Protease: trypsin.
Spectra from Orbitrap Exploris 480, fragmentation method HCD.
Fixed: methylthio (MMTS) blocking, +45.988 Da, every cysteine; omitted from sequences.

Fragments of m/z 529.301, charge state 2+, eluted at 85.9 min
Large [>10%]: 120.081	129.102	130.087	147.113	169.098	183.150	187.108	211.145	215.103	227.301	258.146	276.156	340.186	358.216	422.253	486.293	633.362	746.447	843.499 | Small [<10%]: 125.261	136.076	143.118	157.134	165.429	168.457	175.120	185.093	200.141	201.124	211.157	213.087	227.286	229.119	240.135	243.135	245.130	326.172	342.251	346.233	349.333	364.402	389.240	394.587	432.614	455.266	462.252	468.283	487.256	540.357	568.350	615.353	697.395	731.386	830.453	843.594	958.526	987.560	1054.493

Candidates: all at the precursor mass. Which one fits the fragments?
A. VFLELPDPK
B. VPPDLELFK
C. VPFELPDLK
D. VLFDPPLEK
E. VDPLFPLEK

VDPLFPLEK (E).

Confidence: very high
Annotation:
147.113 → y(1)
276.156 → y(2)
389.240 → y(3)
486.293 → y(4)
633.362 → y(5)
746.447 → y(6)
843.499 → y(7)
422.253 → y(7)(2+)
958.526 → y(8)
215.103 → b(2)
129.102 → y(1)-H2O
130.087 → y(1)-NH3
258.146 → y(2)-H2O
468.283 → y(4)-H2O
615.353 → y(5)-H2O
187.108 → a(2)
183.150 → int. PL-CO
185.093 → int. DP-CO
211.145 → int. PL
213.087 → int. DP
243.135 → int. LE
245.130 → int. FP
326.172 → int. DPL
340.186 → int. PLE
358.216 → int. PLF
455.266 → int. PLFP
487.256 → int. FPLE
568.350 → int. PLFPL
697.395 → int. PLFPLE
120.081 → Imm-F